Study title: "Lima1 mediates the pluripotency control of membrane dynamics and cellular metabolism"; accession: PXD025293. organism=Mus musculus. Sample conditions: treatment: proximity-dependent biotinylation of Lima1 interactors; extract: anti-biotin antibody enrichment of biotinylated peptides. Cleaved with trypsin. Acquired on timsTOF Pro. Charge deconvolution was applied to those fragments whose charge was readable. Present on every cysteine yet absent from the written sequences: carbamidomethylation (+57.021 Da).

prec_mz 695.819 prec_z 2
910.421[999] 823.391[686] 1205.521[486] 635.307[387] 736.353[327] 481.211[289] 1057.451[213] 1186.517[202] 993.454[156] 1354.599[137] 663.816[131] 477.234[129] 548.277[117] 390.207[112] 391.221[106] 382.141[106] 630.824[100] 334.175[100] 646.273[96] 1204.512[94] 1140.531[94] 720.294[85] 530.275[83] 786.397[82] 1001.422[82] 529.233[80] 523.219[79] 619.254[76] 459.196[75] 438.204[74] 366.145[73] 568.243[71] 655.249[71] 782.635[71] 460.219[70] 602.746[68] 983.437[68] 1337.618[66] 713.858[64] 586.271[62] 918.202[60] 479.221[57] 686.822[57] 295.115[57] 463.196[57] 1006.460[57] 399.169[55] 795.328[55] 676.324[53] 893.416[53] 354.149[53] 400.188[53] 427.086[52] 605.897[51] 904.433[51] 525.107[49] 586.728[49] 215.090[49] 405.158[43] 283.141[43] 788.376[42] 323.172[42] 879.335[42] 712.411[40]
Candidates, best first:
1) SVFM[+15.9949]SSTSASGTGR, probability 99%
Modifications: oxidation on M4
Monoisotopic mass: 1389.6194 Da
Cleavages seen: 9 of 13
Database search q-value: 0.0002
Source protein: E3 UFM1-protein ligase 1 (Ufl1, Q8CCJ3)
Location: 519-532
Species: Mus musculus
Fragment matches:
mz,ion
390.207,y4
477.234,y5
548.277,y6
635.307,y7
736.353,y8
823.391,y9
910.421,y10
1057.451,y11
529.233,y11^2
1204.512,y12
334.175,b3
481.211,b4
568.243,b5
1001.422,b10
460.219,y5-NH3
530.275,y6-H2O
993.454,y11-CH4SO
1140.531,y12-CH4SO
1186.517,y12-H2O
463.196,b4-H2O
663.816,precursor-CH4SO^2
686.822,precursor-H2O^2
382.141,internal FM[+15.9949]S